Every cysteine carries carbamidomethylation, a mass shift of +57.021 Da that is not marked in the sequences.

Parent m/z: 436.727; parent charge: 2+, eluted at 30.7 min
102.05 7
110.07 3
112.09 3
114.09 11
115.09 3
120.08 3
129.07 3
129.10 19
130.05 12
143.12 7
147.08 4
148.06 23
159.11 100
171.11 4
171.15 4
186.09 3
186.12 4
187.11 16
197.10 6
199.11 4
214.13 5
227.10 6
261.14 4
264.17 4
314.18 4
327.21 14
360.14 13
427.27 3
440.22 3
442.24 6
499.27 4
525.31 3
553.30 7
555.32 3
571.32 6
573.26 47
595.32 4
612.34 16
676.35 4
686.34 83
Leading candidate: no reliable match

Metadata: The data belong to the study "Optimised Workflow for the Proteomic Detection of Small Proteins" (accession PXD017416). The sample comes from Bacillus subtilis subsp. subtilis str. 168. Experimental condition: strain: 168 trp+; material: cells (intracellular proteins); extract: Lys-C digest; method: Q Exactive, HCD. Precursors were fragmented using HCD.